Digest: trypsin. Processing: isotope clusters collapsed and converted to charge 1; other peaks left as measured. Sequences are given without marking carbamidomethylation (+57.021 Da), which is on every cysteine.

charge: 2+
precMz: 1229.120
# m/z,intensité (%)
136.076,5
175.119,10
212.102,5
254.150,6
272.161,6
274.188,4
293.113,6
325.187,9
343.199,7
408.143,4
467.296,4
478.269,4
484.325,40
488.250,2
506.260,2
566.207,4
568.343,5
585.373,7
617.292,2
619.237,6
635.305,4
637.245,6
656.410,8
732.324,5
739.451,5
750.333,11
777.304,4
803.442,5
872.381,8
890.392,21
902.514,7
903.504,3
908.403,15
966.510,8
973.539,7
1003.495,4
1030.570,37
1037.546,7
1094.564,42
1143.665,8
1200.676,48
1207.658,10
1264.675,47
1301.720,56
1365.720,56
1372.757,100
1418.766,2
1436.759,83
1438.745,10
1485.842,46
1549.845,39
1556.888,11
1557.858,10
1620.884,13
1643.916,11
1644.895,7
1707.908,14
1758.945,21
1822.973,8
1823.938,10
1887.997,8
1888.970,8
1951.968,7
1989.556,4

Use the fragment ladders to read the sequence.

The precursor ion (m/z 1229.120, charge 2+) has a neutral mass of 2456.225 Da.

We read the y series from the C-terminus, starting from water plus a proton (19.018):
y1 175.119: +156.101 = R
y2 274.188: +99.069 = V
y4 484.325: +210.137 = perhaps L/I + P (order unknown)
y5 585.373: +101.048 = T
y6 656.410: +71.037 = A
y7 803.442: +147.032 = M(+15.99)
y8 966.510: +163.068 = Y
y9 1037.546: +71.036 = A
y10 1094.564: +57.018 = G
y11 1207.658: +113.094 = L/I
y12 1264.675: +57.017 = G
y13 1365.720: +101.045 = T
y14 1436.759: +71.039 = A
y15 1549.845: +113.086 = L/I
y16 1620.884: +71.039 = A
y17 1707.908: +87.024 = S
y19 1951.968: +244.060 = perhaps D + E (order unknown)
Beyond the last y ion, up to the whole peptide (MH+): 505.26 = a gap that this step does not resolve

b series read N-terminus first; origin at a proton (1.007):
b? 272.161: +271.154 = a gap that this step does not resolve
b? 343.199: +71.038 = A
b? 506.260: +163.061 = Y
b? 635.305: +129.045 = E
b? 750.333: +115.028 = D
b? 908.403: +158.070 = perhaps A + S, or G + T (order unknown)

These steps get as far as [271.154 Da]AYEDSALATGLGAYM[Oxidation]AT[210.137 Da]VR, leaving the gaps open. L stands for leucine or isoleucine, which have the same mass.

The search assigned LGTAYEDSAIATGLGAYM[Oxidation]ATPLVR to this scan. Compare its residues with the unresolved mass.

Gap 271.154 -> LGT (271.153)
Gap 210.137 -> PL (210.137)
Total: 2456.226 Da calculated, 2456.225 Da from the precursor.

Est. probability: 0.99
Labelled peaks:
- 1372.757: y14-CH4SO
- 1436.759: y14
- 1365.720: y13
- 1301.720: y13-CH4SO
- 1200.676: y12-CH4SO
- 1264.675: y12
- 1485.842: y15-CH4SO
- 1094.564: y10
- 484.325: y4
- 1549.845: y15
- 1030.570: y10-CH4SO
- 890.392: b9-H2O
- 1758.945: y18-CH4SO
- 908.403: b9
- 1707.908: y17
- 1620.884: y16
- 750.333: b7
- 1643.916: y17-CH4SO
- 1556.888: y16-CH4SO
- 175.119: y1
- 1207.658: y11
- 325.187: b4-H2O
- 656.410: y6
- 966.510: y8
- 1887.997: y19-CH4SO
- 585.373: y5
- 1037.546: y9
- 902.514: y8-CH4SO
- 343.199: b4
- 1951.968: y19
- 254.150: b3-H2O
- 272.161: b3
- 293.113: internal YE
- 803.442: y7
- 136.076: Y immonium
- 732.324: b7-H2O
- 739.451: y7-CH4SO
- 568.343: y5-NH3
- 478.269: a5
- 408.143: internal YED
- 467.296: y4-NH3
- 274.188: y2
- 635.305: b6
- 506.260: b5
- 617.292: b6-H2O
- 488.250: b5-H2O